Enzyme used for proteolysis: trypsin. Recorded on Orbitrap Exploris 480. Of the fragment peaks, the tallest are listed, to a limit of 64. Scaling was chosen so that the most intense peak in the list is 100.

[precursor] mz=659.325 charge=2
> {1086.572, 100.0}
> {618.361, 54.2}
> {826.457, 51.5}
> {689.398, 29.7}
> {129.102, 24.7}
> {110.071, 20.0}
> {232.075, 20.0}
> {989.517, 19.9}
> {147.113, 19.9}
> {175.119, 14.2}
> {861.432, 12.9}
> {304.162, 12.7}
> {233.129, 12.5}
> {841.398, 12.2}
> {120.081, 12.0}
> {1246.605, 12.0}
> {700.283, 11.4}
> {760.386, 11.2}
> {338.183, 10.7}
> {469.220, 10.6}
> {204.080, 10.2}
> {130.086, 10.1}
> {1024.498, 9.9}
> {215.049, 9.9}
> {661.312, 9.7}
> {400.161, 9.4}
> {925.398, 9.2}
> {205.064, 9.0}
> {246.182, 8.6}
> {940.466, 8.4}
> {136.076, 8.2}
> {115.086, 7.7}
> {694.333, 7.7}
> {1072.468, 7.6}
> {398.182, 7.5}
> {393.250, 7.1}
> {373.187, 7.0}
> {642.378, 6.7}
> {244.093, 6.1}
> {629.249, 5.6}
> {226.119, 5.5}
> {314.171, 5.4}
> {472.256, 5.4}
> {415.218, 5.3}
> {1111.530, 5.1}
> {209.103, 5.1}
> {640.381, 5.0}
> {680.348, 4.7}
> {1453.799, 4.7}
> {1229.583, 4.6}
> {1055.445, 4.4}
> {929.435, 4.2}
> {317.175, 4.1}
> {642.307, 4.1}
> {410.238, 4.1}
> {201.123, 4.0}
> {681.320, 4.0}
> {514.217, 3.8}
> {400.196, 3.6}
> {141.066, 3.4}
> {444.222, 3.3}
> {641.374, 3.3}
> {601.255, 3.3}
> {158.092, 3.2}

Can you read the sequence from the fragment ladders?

With m/z 659.325 and charge 2+, the precursor has a neutral mass of 1316.635 Da.

y series (read from the C-terminus; start 19.018, water plus a proton):
y1 147.113: +128.095 = K
y2 246.182: +99.069 = V
y3 393.250: +147.068 = F
y5 618.361: +225.111 = tentatively P + Q, order unknown
y6 689.398: +71.037 = A
y7 826.457: +137.059 = H
y8 989.517: +163.060 = Y
y9 1086.572: +97.055 = P
y10 1246.605: +160.033 = C(+57.02)
Last y ion to whole peptide (MH+): 71.04 = A

From a start of one proton (1.007), the b ions read from the N-terminal end:
b2 232.075: +231.068 = tentatively A + C(+57.02), order unknown
b 629.249: +397.174 = an unresolved gap
b 700.283: +71.034 = A
b 925.398: +225.115 = tentatively P + Q, order unknown
b 1072.468: +147.070 = F
The whole peptide (MH+ - H2O) lies 227.16 above the last b ion, matching tentatively K + V, order unknown

These steps get as far as AC[Carbamidomethyl]PYHA<225.115>FVK, leaving the gaps open.

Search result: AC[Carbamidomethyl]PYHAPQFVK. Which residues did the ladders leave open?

225.115 Da is PQ, whose residues add up to 225.111.
Calculated mass 1316.634 Da; observed 1316.635 Da.

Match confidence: 0.99
Annotation: 110.071 H immonium | 120.081 F immonium | 129.102 y1-H2O | 130.086 y1-NH3 | 136.076 Y immonium | 147.113 y1 | 204.080 a2 | 209.103 int HA | 226.119 int PQ | 232.075 b2 | 246.182 y2 | 373.187 int PQF | 393.250 y3 | 398.182 int PYH | 444.222 int APQF | 469.220 int PYHA | 472.256 int PQFV | 601.255 a5 | 618.361 y5 | 629.249 b5 | 689.398 y6 | 694.333 int PYHAPQ | 700.283 b6 | 826.457 y7 | 925.398 b8 | 989.517 y8 | 1055.445 b9-NH3 | 1072.468 b9 | 1086.572 y9 | 1229.583 y10-NH3 | 1246.605 y10